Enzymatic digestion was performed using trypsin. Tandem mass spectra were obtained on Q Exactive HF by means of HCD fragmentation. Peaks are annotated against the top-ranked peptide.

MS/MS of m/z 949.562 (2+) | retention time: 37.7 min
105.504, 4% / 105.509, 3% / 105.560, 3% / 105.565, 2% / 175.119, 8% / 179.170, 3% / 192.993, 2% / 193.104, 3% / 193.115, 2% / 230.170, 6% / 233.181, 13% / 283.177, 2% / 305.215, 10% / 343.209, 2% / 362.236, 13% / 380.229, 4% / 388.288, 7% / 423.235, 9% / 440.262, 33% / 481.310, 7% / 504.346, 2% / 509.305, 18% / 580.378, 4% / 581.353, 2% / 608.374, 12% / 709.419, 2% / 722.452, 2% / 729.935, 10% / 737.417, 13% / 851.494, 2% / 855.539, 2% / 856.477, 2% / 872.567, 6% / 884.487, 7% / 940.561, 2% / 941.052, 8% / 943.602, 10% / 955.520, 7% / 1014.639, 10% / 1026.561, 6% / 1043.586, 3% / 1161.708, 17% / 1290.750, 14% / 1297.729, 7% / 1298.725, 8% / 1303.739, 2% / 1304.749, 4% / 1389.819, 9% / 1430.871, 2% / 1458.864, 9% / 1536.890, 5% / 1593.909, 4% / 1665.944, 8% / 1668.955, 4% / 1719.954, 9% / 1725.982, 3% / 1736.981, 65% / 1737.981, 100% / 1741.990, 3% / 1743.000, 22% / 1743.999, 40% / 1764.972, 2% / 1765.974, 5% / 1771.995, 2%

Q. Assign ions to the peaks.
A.
- y_1, 175.12
- whole tag, 305.22
- y_3, 343.21
- b_1, 362.24
- y_4-17, 423.24
- y_4, 440.26
- a_2, 481.31
- b_2, 509.31
- a_3, 580.38
- y_8^2, 581.35
- b_3, 608.37
- a_4, 709.42
- int(FAAK[TMTpro]), 722.45
- b_8^2, 729.94
- b_4, 737.42
- y_5-17, 855.54
- y_5, 872.57
- b_5, 884.49
- parent-18^2, 940.56
- parent-17^2, 941.05
- y_6, 943.60
- b_6, 955.52
- y_7, 1014.64
- b_7, 1026.56
- y_8, 1161.71
- y_9, 1290.75
- y_10, 1389.82
- a_8, 1430.87
- b_8, 1458.86
- y_11, 1536.89

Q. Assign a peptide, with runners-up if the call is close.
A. [TMTpro]-GFVEFAAK[TMTpro]PPAR, 99%

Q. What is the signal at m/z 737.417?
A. Identity of m/z 737.417: b_4 - the first 4 residues (GFVE), charge 1+.

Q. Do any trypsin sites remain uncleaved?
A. It has none.

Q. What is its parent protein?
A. Paraspeckle component 1 (PSPC1, Q8WXF1), residues 199 to 210.

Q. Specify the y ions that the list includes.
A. y1, y3, y4, y5, y6, y7, y8, y9, y10 and y11.